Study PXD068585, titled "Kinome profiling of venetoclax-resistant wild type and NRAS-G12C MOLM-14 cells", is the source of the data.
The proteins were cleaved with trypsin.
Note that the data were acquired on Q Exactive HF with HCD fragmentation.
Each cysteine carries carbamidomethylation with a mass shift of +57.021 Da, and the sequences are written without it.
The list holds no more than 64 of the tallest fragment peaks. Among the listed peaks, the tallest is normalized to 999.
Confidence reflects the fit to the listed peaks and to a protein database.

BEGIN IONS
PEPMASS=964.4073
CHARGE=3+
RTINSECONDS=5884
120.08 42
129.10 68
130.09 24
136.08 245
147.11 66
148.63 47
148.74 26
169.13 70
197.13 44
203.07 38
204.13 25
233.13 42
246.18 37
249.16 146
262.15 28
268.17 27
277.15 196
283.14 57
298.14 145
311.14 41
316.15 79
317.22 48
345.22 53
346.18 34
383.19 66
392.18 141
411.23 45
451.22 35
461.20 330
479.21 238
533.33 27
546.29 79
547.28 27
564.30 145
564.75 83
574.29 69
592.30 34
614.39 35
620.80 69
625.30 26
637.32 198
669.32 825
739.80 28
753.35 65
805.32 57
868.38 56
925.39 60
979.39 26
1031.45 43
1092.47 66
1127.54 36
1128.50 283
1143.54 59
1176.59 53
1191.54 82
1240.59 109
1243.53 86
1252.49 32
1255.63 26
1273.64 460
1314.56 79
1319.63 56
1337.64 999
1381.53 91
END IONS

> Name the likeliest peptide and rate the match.
YFAQYHDPDDEPVADPYDQSFESR
Assignment confidence: 0.99

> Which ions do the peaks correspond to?
120.08 = immonium F, 136.08 = immonium Y, 262.15 = y2, 283.14 = a2, 311.14 = b2, 564.75 = y9++, 625.30 = y5, 739.80 = b12++, 753.35 = y6, 868.38 = y7, 925.39 = b7, 1031.45 = y8, 1128.50 = y9, 1243.53 = y10, 1252.49 = b10, 1314.56 = y11, 1381.53 = b11

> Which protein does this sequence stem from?
Mitogen-activated protein kinase 14 (MAPK14, Q16539), residues 307 to 330.

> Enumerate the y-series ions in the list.
y2, y5, y6, y7, y8, y9, y10 and y11.

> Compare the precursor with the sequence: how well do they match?
Using the theoretical m/z of 964.4071, one obtains an error of +0.2 ppm.

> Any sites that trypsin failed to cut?
Missed sites: 0.